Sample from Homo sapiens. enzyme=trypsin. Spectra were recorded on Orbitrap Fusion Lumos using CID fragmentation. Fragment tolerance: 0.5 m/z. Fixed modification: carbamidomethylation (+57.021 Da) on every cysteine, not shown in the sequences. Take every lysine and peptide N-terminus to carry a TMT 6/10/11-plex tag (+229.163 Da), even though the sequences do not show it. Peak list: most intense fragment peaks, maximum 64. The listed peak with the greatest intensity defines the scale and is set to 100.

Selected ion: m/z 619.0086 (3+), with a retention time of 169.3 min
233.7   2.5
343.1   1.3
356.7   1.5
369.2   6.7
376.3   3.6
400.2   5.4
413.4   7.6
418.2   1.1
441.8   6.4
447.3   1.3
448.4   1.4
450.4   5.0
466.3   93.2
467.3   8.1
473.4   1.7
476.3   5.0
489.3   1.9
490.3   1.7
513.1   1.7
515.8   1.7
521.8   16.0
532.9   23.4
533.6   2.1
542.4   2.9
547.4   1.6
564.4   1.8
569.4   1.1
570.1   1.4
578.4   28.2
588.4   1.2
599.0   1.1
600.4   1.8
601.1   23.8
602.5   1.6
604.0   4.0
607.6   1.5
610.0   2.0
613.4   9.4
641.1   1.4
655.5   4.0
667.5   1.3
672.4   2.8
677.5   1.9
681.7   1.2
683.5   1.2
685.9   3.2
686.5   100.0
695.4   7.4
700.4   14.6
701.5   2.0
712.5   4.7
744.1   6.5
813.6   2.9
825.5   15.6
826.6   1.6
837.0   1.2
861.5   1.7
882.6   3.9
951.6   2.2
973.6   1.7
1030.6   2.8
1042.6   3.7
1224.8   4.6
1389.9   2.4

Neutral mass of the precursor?
Mass (neutral) 1854.004 Da, computed as (m/z − 1.00728) × 3.

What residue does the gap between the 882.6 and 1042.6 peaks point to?
The residue mass of cysteine (C) with carbamidomethylation is 160.0, which matches the gap of 160.0.

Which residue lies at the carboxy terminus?
R = arginine.

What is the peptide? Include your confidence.
SPQLGLGCLSFPPPR [high, 99%]

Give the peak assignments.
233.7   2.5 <y4++>
343.1   1.3 <none>
356.7   1.5 <none>
369.2   6.7 <y3+>
376.3   3.6 <none>
400.2   5.4 <none>
413.4   7.6 <none>
418.2   1.1 <none>
441.8   6.4 <b7++>
447.3   1.3 <none>
448.4   1.4 <none>
450.4   5.0 <none>
466.3   93.2 <y4+>
467.3   8.1 <y4+ isotope>
473.4   1.7 <none>
476.3   5.0 <none>
489.3   1.9 <none>
490.3   1.7 <none>
513.1   1.7 <none>
515.8   1.7 <none>
521.8   16.0 <b8++>
532.9   23.4 <none>
533.6   2.1 <none>
542.4   2.9 <b3+>
547.4   1.6 <none>
564.4   1.8 <none>
569.4   1.1 <none>
570.1   1.4 <none>
578.4   28.2 <b9++>
588.4   1.2 <none>
599.0   1.1 <none>
600.4   1.8 <none>
601.1   23.8 <y11++>
602.5   1.6 <none>
604.0   4.0 <none>
607.6   1.5 <none>
610.0   2.0 <none>
613.4   9.4 <y5+>
641.1   1.4 <none>
655.5   4.0 <b4+>
667.5   1.3 <none>
672.4   2.8 <none>
677.5   1.9 <none>
681.7   1.2 <none>
683.5   1.2 <none>
685.9   3.2 <none>
686.5   100.0 <b11-H2O++>
695.4   7.4 <none>
700.4   14.6 <y6+>
701.5   2.0 <y6+ isotope>
712.5   4.7 <b5+>
744.1   6.5 <b12++>
813.6   2.9 <y7+>
825.5   15.6 <b6+>
826.6   1.6 <b6+ isotope>
837.0   1.2 <none>
861.5   1.7 <none>
882.6   3.9 <b7+>
951.6   2.2 <none>
973.6   1.7 <y8+>
1030.6   2.8 <y9+>
1042.6   3.7 <b8+>
1224.8   4.6 <b10-H2O+>
1389.9   2.4 <b11+>

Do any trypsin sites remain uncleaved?
No missed sites.

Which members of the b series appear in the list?
b3, b4, b5, b6, b7, b8, b9, b11 and b12.

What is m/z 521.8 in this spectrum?
The peak at m/z 521.8 is b8++: the first 8 residues (SPQLGLGC), charge 2+.

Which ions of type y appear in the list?
y3, y4, y5, y6, y7, y8, y9 and y11.